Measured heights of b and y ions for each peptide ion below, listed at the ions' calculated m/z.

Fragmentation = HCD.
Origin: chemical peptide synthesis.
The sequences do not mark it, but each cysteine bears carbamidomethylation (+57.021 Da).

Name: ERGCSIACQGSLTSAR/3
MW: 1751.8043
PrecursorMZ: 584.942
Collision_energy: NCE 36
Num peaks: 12
175.119 34 y1
333.188 17 y3
434.236 40 y4
547.320 26 y5
590.235 54 b5
634.352 36 y6
691.373 100 y7
703.319 46 b6
774.356 76 b7
819.432 45 y8
979.463 20 y9
1050.500 8 y10

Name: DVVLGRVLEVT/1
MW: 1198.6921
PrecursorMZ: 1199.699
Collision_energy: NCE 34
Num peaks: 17
215.103 19 b2
219.134 1 y2
314.171 52 b3
348.177 1 y3
427.255 19 b4
461.261 1 y4
484.277 7 b5
640.378 38 b6
716.430 5 y6
739.446 10 b7
773.452 8 y7
852.530 8 b8
886.536 6 y8
981.573 83 b9
985.604 5 y9
1080.641 39 b10
1084.672 100 y10

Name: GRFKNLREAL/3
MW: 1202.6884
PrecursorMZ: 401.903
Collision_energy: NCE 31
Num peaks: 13
132.102 76 y1
203.139 24 y2
214.130 59 b2
301.187 18 y5 2+
436.764 40 b7 2+
488.283 75 y4
489.293 62 b4
501.286 88 b8 2+
536.804 59 b9 2+
601.367 100 y5
603.336 39 b5
715.410 49 y6
716.420 17 b6

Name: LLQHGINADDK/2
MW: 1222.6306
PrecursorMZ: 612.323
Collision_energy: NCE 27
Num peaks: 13
147.113 27 y1
227.175 22 b2
262.140 68 y2
355.234 14 b3
435.209 18 y8 2+
499.239 54 y9 2+
555.781 39 y10 2+
675.331 16 y6
732.352 83 y7
869.411 100 y8
962.505 60 b9
997.470 35 y9
1077.532 34 b10

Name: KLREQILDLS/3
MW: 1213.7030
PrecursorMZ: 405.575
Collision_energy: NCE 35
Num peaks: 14
106.050 100 y1
219.134 4 y2
242.186 1 b2
264.169 1 b4 2+
328.198 12 b5 2+
384.740 43 b6 2+
398.287 2 b3
441.282 17 b7 2+
498.795 69 b8 2+
555.338 1 b9 2+
655.389 13 b5
768.473 15 b6
881.557 3 b7
996.584 25 b8

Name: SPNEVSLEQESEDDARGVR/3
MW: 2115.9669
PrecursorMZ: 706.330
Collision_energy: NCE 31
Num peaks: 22
175.119 6 y1
185.092 12 b2
279.677 8 y5 2+
299.135 4 b3
331.209 3 y3
337.191 5 y6 2+
428.178 24 b4
502.741 7 y9 2+
527.246 8 b5
558.347 9 y5
567.263 4 y10 2+
614.278 1 b6
631.292 9 y11 2+
673.374 4 y6
695.813 17 y12 2+
752.355 18 y13 2+
788.401 2 y7
795.871 100 y14 2+
845.406 49 y15 2+
909.927 30 y16 2+
966.948 30 y17 2+
1004.476 1 y9

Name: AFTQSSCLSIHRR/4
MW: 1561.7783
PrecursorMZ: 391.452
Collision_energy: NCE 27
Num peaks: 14
175.119 17 y1
219.113 15 b2
291.185 6 y4 2+
314.508 4 y7 3+
320.160 3 b3
334.701 37 y5 2+
343.519 3 y8 3+
391.243 100 y6 2+
471.259 81 y7 2+
514.775 46 y8 2+
558.291 62 y9 2+
622.320 15 y10 2+
668.395 2 y5
672.844 3 y11 2+

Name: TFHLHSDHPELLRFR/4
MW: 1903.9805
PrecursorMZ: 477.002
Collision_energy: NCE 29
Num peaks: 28
175.119 4 y1
249.123 6 b2
310.855 12 y7 3+
318.666 1 b5 2+
322.187 1 y2
352.732 10 y5 2+
356.542 13 y8 3+
386.182 16 b3
417.253 5 y6 2+
419.696 4 b7 2+
423.895 7 y10 3+
465.780 100 y7 2+
469.581 38 y11 3+
488.225 4 b8 2+
499.266 5 b4
507.276 30 y12 3+
534.309 67 y8 2+
552.962 72 y13 3+
591.823 8 y9 2+
601.985 9 y14 3+
635.339 36 y10 2+
703.868 57 y11 2+
760.410 16 y12 2+
833.499 1 y6
838.384 6 b7
930.552 3 y7
975.443 1 b8
1067.611 1 y8

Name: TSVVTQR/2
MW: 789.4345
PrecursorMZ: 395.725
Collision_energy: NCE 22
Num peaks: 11
175.119 3 y1
189.087 41 b2
288.155 12 b3
301.685 12 y5 2+
303.178 6 y2
345.201 3 y6 2+
387.224 12 b4
404.225 49 y3
503.294 100 y4
602.362 81 y5
689.394 22 y6